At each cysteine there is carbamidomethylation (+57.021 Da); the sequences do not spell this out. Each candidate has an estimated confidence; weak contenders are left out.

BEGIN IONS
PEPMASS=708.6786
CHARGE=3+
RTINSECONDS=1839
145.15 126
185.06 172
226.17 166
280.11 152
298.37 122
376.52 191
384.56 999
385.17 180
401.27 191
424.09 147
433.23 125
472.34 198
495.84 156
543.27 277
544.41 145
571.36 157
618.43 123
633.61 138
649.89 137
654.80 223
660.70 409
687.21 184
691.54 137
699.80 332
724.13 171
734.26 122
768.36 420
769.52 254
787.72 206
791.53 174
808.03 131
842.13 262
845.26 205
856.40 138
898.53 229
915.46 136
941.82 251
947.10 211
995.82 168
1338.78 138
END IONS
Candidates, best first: {"GSPSITDKPAGEDTPQAAPER": "secure, 99%"}
Molecular formula: C88H142N26O35
Calculated monoisotopic mass: 2123.0131 Da
Precursor mass error: +0.4 ppm
Precursor neutral mass: 2123.014 Da
Peaks accounted for: b2 at 145.15, y7^2 at 384.56, y3 at 401.27, y4 at 472.34, y5 or b6 at 543.27, y19^3 at 660.70, y14^2 at 734.26, y7 at 768.36, y7 iso1 at 769.52, y15^2 or b16^2 at 791.53, y16^2 at 842.13, y17^2 at 898.53, y18^2 at 941.82

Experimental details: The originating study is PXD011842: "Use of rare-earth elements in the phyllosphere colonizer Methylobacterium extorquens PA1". Origin (species): Methylorubrum extorquens PA1. Experimental condition: strain: PA1; material: bacterial cells. Digested with trypsin. Mass spectrometer: Orbitrap Fusion. Fragmentation method: HCD. Fragments were measured at unit resolution, so match them within 0.5 m/z.